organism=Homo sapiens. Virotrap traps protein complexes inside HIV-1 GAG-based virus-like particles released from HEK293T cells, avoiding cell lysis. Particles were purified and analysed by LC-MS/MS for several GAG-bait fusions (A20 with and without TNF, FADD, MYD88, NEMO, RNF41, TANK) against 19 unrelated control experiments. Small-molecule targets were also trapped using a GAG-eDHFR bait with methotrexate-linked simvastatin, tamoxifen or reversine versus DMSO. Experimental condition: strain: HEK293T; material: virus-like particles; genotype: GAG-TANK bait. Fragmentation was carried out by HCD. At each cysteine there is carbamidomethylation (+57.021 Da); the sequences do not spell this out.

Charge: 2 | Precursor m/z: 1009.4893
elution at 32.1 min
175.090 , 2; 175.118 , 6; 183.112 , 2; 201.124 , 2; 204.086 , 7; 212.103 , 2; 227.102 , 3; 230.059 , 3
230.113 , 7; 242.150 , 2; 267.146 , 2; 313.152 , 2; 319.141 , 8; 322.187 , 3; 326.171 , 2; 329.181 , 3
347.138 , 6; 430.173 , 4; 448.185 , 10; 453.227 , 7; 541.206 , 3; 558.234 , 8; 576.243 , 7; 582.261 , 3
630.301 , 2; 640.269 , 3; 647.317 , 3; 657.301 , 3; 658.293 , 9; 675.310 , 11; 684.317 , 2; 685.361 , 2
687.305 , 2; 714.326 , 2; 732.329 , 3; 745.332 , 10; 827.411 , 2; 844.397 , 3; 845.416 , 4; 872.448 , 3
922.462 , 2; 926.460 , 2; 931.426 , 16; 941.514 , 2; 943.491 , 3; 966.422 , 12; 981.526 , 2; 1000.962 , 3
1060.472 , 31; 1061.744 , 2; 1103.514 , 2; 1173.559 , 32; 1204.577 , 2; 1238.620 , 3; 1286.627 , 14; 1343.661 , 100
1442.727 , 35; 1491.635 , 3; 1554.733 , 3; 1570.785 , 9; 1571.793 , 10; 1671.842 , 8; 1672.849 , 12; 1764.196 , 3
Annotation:
175.118: y1 +R
322.187: y2 +F
453.227: y3 +M
745.332: y5 +YE
844.397: y6 +V
931.426: y7 +S
1060.472: y8 +E
1173.559: y9 +L
1286.627: y10 +L
1343.661: y11 +G
1442.727: y12 +V
1570.785: y13 +Q
1671.842: y14 +T
347.138: b3 +SCV
448.185: b4 +T
576.243: b5 +Q
675.310: b6 +V
732.329: b7 +G
845.416: b8 +L
230.059: b2-18
430.173: b4-18
558.234: b5-18
657.301: b6-18
714.326: b7-18
827.411: b8-18
319.141: a3
647.317: a6
1000.962: precursor-17(2+)
183.112: int(VT-18)
201.124: int(VT)
212.103: int(TQ-18)
230.113: int(TQ)
329.181: int(VTQ)
1571.793: y13 iso1
1672.849: y14 iso1
Shortlist:
#1 SCVTQVGLLESVYEMFR, secure, 99%
Chemical formula: C88H140N22O28S2; Calculated mass: 2016.9649 Da; From protein: DNA-dependent protein kinase catalytic subunit (PRKDC, P78527); Protein positions: 1790-1806; Measured neutral mass: 2016.964 Da; Stretches of unproven order: S1-V3, Y13-E14